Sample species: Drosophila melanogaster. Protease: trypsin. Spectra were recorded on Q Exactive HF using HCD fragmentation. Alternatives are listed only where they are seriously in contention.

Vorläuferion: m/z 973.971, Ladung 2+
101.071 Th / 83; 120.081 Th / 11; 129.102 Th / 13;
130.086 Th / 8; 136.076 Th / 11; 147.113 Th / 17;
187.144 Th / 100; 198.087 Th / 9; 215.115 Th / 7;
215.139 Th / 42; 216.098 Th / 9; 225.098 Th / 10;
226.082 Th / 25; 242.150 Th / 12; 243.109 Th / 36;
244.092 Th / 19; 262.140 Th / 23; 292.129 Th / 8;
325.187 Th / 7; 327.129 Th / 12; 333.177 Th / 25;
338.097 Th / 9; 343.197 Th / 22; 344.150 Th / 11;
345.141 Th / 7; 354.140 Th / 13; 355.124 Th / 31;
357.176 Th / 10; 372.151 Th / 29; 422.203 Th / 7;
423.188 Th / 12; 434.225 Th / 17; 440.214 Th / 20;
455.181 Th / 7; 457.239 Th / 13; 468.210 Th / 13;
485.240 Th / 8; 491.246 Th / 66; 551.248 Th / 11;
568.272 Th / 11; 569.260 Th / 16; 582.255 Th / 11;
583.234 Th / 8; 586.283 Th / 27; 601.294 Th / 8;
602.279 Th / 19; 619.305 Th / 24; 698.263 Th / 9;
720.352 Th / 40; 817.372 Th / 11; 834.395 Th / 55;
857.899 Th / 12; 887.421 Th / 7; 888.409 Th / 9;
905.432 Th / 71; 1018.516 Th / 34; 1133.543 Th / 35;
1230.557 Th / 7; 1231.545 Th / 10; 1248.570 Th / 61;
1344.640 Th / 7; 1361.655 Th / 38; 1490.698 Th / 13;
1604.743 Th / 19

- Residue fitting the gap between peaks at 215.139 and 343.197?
  The residue mass of glutamine (Q) is 128.059, which matches the gap of 128.058.

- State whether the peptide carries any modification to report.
  No modifications to list.

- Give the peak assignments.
  147.113 y1 +K
262.140 y2 +D
333.177 y3 +A
434.225 y4 +T
491.246 y5 +G
619.305 y6 +Q
720.352 y7 +T
834.395 y8 +N
905.432 y9 +A
1018.516 y10 +L
1133.543 y11 +D
1248.570 y12 +D
1361.655 y13 +L
1490.698 y14 +E
1604.743 y15 +N
215.139 b2 +TL
343.197 b3 +Q
457.239 b4 +N
586.283 b5 +E
129.102 y1-H2O
130.086 y1-NH3
601.294 y6-H2O
602.279 y6-NH3
817.372 y8-NH3
887.421 y9-H2O
888.409 y9-NH3
1230.557 y12-H2O
1231.545 y12-NH3
857.899 y16-H2O++
325.187 b3-H2O
440.214 b4-NH3
568.272 b5-H2O
569.260 b5-NH3
187.144 a2
198.087 internal NT-H2O
215.115 internal QN-CO
216.098 internal NT
226.082 internal NE-H2O
242.150 internal LQ
243.109 internal QN
244.092 internal NE
345.141 internal GTAD
354.140 internal QNE-H2O
357.176 internal NEL
372.151 internal QNE
101.071 Imm-Q

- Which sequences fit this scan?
  #1 TLQNELDDLANTQGTADK	high, 99%

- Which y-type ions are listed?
  y1, y2, y3, y4, y5, y6, y7, y8, y9, y10, y11, y12, y13, y14 and y15.

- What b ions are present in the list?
  b2, b3, b4 and b5.